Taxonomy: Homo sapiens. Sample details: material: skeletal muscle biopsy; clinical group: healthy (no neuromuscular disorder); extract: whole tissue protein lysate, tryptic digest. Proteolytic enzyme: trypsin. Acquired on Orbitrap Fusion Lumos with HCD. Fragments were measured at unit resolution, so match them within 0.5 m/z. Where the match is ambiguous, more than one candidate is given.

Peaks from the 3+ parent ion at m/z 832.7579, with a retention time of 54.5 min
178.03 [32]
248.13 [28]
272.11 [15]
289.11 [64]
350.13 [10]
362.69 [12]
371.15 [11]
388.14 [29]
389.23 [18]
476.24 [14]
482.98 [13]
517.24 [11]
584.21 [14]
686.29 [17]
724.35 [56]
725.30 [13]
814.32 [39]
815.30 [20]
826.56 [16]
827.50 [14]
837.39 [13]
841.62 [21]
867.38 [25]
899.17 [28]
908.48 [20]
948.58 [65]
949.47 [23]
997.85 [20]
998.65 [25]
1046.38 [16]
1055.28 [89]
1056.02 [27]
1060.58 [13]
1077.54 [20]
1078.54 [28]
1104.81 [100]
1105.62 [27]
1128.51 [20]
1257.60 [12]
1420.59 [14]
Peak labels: 248.13 [y2+ +TK] | 476.24 [y4+ +EV] | 1078.54 [y10+] | 686.29 [y13++ +PPV] | 841.62 [y16++ +RPG] | 899.17 [y17++ +D] | 948.58 [y18++ +V] | 997.85 [y19++ +V] | 1055.28 [y20++ +N] | 1104.81 [y21++ +V] | 289.11 [b2+ +C(cam)Q] | 388.14 [b3+ +V] | 1060.58 [y10-H2O+] | 1257.60 [y12-NH3+] | 272.11 [b2-NH3+] | 371.15 [b3-NH3+] | 584.21 [b5-NH3+]
ID: C(cam)QVNVVDRPGPPVGPVSFDEVTK
Conf.: highly likely
Modifications: carbamidomethylation on C1
Elemental formula: C109H174N30O35S
Error: +1.6 ppm
Intensity explained: 54%
Backbone bonds with an ion: 10 of 22
Protein match: Titin (TTN, Q8WZ42)
Location: 17831-17853
Precursor neutral mass: 2495.252 Da
Cleavage: one end was not made by the enzyme